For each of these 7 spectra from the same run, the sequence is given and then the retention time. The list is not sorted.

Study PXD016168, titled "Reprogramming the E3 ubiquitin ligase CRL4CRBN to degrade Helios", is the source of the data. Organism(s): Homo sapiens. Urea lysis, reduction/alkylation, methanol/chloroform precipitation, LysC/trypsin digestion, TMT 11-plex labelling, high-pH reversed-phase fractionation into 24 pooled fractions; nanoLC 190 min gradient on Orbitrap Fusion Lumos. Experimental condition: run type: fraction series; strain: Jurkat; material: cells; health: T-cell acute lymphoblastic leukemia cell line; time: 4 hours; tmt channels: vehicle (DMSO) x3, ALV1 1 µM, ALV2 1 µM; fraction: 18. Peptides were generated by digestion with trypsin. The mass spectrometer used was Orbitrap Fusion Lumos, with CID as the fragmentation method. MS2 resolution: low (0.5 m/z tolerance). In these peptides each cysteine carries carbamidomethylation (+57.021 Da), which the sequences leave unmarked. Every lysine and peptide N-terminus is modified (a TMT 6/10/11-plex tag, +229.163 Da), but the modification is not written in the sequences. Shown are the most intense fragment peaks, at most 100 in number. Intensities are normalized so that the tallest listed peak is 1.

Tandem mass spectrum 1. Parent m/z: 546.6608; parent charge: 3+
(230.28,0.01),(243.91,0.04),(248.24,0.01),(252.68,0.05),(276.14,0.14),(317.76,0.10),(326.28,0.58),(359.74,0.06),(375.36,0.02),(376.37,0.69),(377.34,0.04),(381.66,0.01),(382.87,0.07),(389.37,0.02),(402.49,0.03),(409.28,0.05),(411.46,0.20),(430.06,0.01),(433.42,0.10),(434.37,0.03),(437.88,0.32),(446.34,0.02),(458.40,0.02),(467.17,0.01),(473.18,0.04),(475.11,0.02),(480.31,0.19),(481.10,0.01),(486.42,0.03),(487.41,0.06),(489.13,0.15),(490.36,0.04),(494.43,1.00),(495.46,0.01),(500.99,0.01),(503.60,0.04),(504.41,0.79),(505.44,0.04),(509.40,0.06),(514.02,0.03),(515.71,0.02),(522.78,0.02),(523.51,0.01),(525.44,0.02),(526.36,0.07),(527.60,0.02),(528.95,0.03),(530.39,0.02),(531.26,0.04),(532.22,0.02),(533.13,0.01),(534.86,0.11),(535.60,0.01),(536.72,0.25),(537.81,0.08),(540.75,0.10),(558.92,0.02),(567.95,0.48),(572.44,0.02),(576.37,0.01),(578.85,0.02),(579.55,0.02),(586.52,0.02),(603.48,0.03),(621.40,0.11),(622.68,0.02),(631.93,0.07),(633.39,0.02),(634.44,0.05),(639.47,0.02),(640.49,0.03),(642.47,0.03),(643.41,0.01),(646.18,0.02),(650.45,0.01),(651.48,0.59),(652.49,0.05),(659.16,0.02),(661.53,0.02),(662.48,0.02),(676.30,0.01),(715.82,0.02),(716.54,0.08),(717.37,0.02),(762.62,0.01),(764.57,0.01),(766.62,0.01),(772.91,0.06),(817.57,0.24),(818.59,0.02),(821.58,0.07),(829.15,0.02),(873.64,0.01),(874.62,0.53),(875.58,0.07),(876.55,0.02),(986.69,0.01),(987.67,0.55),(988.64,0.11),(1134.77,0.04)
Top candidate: EVYPVGIFQK [secure, 99%]
Labelled peaks: 326.28 y3++ | 376.37 y1+ | 377.34 y1+ M+1 | 382.87 y4++ | 409.28 b5++ | 411.46 y5++ | 437.88 b6++ | 486.42 y2-H2O+ | 487.41 y2-NH3+ | 494.43 b7++ | 504.41 y2+ | 505.44 y2+ M+1 | 509.40 y7++ | 540.75 prec-H2O+++ | 567.95 b8++ | 603.48 b3-H2O+ | 621.40 b3+ | 634.44 y3-NH3+ | 640.49 y9++ | 651.48 y3+ | 652.49 y3+ M+1 | 817.57 b5+ | 818.59 b5+ M+1 | 821.58 y5+ | 874.62 b6+ | 875.58 b6+ M+1 | 987.67 b7+ | 988.64 b7+ M+1 | 1134.77 b8+
RT: 153.2 min

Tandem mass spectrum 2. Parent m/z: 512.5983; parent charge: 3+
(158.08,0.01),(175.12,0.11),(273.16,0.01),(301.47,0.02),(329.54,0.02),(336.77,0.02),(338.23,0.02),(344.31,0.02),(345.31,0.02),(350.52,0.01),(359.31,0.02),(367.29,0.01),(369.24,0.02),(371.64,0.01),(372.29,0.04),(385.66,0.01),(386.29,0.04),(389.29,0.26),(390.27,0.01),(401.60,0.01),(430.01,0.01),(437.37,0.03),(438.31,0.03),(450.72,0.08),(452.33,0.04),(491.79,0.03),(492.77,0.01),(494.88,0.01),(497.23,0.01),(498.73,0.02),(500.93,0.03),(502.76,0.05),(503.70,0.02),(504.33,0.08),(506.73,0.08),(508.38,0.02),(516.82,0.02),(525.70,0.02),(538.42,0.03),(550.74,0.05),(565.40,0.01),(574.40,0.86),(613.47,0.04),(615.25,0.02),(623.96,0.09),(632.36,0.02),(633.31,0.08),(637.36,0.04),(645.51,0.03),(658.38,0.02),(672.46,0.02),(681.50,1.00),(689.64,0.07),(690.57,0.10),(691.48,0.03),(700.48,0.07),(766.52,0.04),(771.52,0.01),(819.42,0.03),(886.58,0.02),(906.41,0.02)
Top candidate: RPFSWEDVDR [secure, 99%]
Labelled peaks: 175.12 y1+ | 359.31 b4++ | 372.29 y3-NH3+ | 386.29 b1+ | 389.29 y3+ | 390.27 y3+ M+1 | 452.33 b5++ | 504.33 y4+ | 506.73 prec-H2O+++ | 574.40 b7++ | 613.47 b3-NH3+ | 623.96 b8++ | 633.31 y5+ | 681.50 b9++ | 700.48 b4-NH3+ | 819.42 y6+ | 906.41 y7+
RT: 67.2 min

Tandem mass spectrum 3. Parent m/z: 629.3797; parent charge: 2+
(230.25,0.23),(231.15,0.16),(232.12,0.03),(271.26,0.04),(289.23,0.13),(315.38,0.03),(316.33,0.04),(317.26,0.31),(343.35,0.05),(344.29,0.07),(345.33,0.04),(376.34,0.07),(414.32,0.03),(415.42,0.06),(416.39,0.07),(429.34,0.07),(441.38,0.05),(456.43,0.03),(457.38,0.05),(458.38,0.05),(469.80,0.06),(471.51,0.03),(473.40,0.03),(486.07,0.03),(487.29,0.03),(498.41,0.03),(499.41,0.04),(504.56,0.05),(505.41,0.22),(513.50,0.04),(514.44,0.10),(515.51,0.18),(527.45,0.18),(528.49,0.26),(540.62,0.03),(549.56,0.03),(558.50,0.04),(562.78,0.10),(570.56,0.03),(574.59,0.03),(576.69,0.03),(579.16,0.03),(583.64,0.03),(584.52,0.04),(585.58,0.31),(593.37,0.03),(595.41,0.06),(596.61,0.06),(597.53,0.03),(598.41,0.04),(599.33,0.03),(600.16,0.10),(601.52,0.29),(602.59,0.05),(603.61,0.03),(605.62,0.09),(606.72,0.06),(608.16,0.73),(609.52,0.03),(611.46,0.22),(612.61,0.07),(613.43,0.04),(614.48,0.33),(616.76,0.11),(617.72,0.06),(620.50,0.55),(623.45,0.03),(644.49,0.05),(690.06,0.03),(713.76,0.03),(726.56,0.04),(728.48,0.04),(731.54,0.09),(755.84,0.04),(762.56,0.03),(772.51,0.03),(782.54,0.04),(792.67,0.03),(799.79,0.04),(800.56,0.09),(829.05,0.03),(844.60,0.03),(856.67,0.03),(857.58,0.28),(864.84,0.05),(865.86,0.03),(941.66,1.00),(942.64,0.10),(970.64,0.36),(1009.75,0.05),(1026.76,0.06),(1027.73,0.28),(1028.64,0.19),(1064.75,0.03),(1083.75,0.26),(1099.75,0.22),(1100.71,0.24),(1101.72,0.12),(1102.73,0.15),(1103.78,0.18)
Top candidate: SPLSWGLLR [secure, 99%]
Labelled peaks: 271.26 y2-NH3+ | 289.23 a1+ | 317.26 b1+ | 414.32 b2+ | 441.38 y4-NH3+ | 458.38 y4+ | 499.41 a3+ | 527.45 b3+ | 614.48 b4+ | 620.50 prec-H2O++ | 644.49 y5+ | 731.54 y6+ | 782.54 b5-H2O+ | 800.56 b5+ | 844.60 y7+ | 857.58 b6+ | 941.66 y8+ | 942.64 y8+ M+1 | 970.64 b7+ | 1083.75 b8+
RT: 161.3 min

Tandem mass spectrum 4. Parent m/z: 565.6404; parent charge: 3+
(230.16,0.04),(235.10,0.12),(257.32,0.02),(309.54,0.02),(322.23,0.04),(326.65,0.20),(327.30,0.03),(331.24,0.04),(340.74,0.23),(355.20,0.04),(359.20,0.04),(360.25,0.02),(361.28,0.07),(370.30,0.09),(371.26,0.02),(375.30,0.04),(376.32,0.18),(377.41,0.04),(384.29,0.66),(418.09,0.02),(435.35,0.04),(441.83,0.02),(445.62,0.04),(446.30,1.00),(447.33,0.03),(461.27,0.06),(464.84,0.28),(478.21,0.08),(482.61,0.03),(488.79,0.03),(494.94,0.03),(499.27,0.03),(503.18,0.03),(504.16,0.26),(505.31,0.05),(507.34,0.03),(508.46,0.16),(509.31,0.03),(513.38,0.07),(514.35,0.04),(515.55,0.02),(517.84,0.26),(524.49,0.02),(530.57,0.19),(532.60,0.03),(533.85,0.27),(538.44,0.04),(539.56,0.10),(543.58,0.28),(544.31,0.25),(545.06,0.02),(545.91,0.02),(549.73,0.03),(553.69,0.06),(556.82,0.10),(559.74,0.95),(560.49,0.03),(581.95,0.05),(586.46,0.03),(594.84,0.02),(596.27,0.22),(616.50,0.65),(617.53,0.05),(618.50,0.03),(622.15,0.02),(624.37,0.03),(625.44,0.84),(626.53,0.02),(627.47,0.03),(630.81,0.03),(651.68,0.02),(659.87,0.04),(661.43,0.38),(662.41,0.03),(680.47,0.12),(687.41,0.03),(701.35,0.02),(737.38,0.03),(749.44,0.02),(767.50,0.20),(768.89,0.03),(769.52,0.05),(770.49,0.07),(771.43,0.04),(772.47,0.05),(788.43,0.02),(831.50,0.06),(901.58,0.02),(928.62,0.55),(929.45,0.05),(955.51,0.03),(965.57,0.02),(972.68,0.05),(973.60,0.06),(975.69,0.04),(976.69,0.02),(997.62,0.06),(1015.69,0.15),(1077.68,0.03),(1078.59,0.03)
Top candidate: SEPHSPGIPEIFR [secure, 99%]
Labelled peaks: 322.23 y2+ | 340.74 b4++ | 384.29 b5++ | 435.35 y3+ | 446.30 b2+ | 447.33 b2+ M+1 | 464.84 y8++ | 508.46 y9++ | 517.84 b8++ | 559.74 prec-H2O+++ | 616.50 y11-H2O++ | 625.44 y11++ | 661.43 y5+ | 680.47 b4+ | 749.44 b5-H2O+ | 767.50 b5+ | 831.50 y7+ | 928.62 y8+ | 929.45 y8+ M+1 | 1015.69 y9+
RT: 90.9 min

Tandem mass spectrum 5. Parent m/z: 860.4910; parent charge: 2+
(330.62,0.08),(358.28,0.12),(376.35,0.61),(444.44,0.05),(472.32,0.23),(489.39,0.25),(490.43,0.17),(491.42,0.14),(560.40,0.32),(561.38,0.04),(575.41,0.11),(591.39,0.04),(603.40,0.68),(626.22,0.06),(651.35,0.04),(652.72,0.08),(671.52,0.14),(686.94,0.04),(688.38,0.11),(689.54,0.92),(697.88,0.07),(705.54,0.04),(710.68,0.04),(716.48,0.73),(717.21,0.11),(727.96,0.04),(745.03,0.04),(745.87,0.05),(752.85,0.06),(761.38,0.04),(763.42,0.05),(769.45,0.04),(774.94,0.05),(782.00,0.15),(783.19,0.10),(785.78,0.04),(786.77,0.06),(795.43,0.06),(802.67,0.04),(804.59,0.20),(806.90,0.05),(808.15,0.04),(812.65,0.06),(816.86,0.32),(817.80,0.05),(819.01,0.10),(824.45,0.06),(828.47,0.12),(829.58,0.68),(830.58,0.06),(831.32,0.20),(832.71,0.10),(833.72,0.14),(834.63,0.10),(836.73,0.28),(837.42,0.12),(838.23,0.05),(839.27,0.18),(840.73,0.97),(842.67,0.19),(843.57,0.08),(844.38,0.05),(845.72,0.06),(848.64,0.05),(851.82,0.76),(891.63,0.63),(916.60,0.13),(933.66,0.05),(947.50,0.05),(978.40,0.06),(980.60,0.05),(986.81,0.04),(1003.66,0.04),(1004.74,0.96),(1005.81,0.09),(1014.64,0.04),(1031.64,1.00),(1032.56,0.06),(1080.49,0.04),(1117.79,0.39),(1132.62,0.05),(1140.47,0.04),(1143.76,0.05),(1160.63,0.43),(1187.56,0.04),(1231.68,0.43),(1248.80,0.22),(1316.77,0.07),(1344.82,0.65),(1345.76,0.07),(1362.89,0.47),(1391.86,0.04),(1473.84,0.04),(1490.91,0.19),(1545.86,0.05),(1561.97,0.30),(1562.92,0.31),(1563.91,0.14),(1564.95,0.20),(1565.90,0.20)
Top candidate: QNMILSDEAIK [secure, 99%]
Labelled peaks: 358.28 b1+ | 376.35 y1+ | 444.44 a2+ | 472.32 b2+ | 489.39 y2+ | 560.40 y3+ | 561.38 y3+ M+1 | 575.41 a3+ | 603.40 b3+ | 671.52 y4-H2O+ | 689.54 y4+ | 716.48 b4+ | 804.59 y5+ | 829.58 b5+ | 830.58 b5+ M+1 | 851.82 prec-H2O++ | 891.63 y6+ | 916.60 b6+ | 1003.66 a7+ | 1004.74 y7+ | 1005.81 y7+ M+1 | 1014.64 b7-NH3+ | 1031.64 b7+ | 1032.56 b7+ M+1 | 1117.79 y8+ | 1160.63 b8+ | 1231.68 b9+ | 1248.80 y9+ | 1316.77 a10+ | 1344.82 b10+ | 1362.89 y10+
RT: 105.2 min

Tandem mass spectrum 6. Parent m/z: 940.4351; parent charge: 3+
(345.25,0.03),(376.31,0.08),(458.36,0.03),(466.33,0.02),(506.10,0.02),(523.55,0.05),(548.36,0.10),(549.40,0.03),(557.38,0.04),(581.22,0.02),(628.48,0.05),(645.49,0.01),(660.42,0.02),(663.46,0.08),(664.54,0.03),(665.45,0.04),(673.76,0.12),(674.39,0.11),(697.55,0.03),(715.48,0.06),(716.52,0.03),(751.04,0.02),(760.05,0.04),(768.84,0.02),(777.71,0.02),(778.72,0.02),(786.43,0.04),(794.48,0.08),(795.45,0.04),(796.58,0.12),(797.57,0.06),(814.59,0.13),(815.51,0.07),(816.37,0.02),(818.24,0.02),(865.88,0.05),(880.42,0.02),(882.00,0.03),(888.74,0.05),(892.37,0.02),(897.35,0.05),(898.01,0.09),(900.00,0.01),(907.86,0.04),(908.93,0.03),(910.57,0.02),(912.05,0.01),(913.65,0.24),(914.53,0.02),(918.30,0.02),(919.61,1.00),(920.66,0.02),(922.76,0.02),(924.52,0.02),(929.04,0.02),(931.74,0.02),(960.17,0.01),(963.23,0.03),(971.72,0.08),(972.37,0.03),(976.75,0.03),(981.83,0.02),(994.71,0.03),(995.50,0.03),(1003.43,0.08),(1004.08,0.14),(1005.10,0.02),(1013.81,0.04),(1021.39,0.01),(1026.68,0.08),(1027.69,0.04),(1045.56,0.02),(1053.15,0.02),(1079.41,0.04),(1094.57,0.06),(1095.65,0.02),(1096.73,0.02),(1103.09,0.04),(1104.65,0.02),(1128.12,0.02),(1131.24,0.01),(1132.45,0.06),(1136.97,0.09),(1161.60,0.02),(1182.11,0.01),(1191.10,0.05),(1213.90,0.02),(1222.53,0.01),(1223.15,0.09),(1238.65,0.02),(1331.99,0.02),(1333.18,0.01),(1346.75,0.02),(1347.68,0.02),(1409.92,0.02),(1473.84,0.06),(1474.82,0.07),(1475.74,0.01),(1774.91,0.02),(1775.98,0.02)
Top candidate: DLVASVPDM(ox)QGDGEDNHMDGDK [secure, 99%]
Labelled peaks: 345.25 b1+ | 376.31 y1+ | 458.36 b2+ | 466.33 y6++ | 548.36 y3+ | 549.40 y3+ M+1 | 557.38 b3+ | 628.48 b4+ | 663.46 y4+ | 664.54 y4+ M+1 | 673.76 y10++ | 697.55 b5-H2O+ | 715.48 b5+ | 716.52 b5+ M+1 | 760.05 y12++ | 794.48 y5+ | 795.45 y5+ M+1 | 796.58 b6-H2O+ | 797.57 b6-H2O+ M+1 | 814.59 b6+ | 815.51 b6+ M+1 | 913.65 y6-H2O+ | 914.53 y6-H2O+ M+1 | 1003.43 y16++ | 1026.68 b8+ | 1027.69 b8+ M+1 | 1053.15 y17++ | 1096.73 y18++ | 1136.97 b19++ | 1346.75 y10+ | 1347.68 y10+ M+1 | 1473.84 b12+ | 1474.82 b12+ M+1 | 1774.91 b15+ | 1775.98 b15+ M+1
RT: 68.4 min

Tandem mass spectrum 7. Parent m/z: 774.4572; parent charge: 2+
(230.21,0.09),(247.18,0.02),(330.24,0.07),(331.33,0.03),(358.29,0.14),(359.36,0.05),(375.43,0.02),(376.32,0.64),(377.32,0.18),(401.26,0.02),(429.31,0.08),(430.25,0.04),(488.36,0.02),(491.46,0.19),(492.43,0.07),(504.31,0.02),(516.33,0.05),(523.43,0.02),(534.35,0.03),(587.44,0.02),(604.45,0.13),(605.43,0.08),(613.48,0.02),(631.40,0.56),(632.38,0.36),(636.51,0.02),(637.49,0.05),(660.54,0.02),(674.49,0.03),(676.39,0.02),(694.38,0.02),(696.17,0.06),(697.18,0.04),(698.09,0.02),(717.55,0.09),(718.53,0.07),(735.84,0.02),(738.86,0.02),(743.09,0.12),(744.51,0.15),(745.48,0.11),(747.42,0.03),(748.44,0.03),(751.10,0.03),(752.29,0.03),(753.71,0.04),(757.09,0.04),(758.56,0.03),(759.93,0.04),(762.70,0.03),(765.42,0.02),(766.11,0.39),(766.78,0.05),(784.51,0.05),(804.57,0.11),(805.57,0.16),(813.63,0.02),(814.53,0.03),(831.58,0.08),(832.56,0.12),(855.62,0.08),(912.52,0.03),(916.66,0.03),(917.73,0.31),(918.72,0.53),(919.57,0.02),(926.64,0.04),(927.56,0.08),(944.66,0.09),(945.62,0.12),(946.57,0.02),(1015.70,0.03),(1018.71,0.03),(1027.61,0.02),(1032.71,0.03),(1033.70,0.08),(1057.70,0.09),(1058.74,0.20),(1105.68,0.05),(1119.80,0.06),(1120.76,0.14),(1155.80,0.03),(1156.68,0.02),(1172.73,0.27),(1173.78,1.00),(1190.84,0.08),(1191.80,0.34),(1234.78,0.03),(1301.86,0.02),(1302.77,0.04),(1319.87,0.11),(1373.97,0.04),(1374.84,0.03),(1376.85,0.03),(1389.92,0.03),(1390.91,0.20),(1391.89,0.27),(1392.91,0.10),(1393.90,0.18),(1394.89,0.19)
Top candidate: QASDLSLIDK [secure, 99%]
Labelled peaks: 330.24 a1+ | 358.29 b1+ | 376.32 y1+ | 377.32 y1+ M+1 | 401.26 a2+ | 429.31 b2+ | 488.36 a3+ | 491.46 y2+ | 492.43 y2+ M+1 | 516.33 b3+ | 604.45 y3+ | 631.40 b4+ | 717.55 y4+ | 744.51 b5+ | 804.57 y5+ | 814.53 b6-NH3+ | 831.58 b6+ | 917.73 y6+ | 926.64 b7-H2O+ | 927.56 b7-NH3+ | 944.66 b7+ | 1015.70 y7-NH3+ | 1032.71 y7+ | 1057.70 b8+ | 1119.80 y8+ | 1172.73 b9+ | 1190.84 y9+
RT: 96.8 min